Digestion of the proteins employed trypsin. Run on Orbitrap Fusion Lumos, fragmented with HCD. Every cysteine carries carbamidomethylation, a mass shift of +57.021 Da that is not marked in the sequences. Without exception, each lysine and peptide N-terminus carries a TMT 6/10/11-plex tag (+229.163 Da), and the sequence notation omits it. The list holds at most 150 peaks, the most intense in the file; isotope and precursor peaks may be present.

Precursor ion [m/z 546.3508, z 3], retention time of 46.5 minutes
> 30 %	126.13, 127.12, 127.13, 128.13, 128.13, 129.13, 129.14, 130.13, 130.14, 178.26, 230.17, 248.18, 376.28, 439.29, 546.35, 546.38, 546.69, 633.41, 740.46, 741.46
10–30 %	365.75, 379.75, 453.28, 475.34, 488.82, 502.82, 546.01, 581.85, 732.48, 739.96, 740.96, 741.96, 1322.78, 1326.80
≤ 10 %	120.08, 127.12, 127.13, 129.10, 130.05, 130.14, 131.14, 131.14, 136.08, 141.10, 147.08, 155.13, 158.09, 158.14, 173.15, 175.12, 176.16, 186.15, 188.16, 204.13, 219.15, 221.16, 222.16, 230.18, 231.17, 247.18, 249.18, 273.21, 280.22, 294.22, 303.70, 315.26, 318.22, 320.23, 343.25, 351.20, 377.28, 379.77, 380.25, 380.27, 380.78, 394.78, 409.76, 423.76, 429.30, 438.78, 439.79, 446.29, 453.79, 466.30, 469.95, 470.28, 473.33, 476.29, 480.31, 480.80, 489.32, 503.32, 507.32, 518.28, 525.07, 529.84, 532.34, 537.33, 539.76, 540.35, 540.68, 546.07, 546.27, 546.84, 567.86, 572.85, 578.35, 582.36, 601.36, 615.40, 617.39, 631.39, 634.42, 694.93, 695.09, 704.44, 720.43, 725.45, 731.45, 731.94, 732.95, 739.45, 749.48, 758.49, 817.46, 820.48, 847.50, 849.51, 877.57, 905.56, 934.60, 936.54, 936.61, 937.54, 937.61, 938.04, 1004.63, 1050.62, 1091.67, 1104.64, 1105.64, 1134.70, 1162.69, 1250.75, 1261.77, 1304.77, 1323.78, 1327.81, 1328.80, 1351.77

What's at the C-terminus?
Lysine, i.e. K.

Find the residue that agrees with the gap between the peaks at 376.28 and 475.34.
Taking the difference yields 99.06, in agreement with valine (V), residue mass 99.07.

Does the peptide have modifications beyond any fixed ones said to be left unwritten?
No reportable modification.

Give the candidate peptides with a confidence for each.
KGNFVSAVK, 0.99

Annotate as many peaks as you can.
ion	m/z
F immonium	120.08
tag reporter	126.13
tag reporter	127.12
tag reporter	127.12
tag reporter	127.13
tag reporter	127.13
tag reporter	128.13
tag reporter	128.13
tag reporter	129.13
tag reporter	129.14
tag reporter	130.13
tag reporter	130.14
tag reporter	130.14
tag reporter	131.14
tag reporter	131.14
whole tag	230.17
whole tag 13C	231.17
b1++	294.22
y1	376.28
y1 13C	377.28
b3++	379.75
b3++ 13C	380.25
b4++	453.28
b4++ 13C	453.79
y2	475.34
b5++	502.82
b5++ 13C	503.32
b6-H2O++	537.33
precursor-H2O+++	540.35
precursor-NH3+++	540.68
precursor+++	546.35
precursor+++ 13C	546.69
b7-H2O++	572.85
b7++	581.85
b7++ 13C	582.36
y4-H2O	615.40
b8++	631.39
y4	633.41
y4 13C	634.42
y5	732.48
b3	758.49
a4	877.57
b4	905.56
b5	1004.63
y8	1050.62
b6	1091.67
a7	1134.70
b7	1162.69
b8	1261.77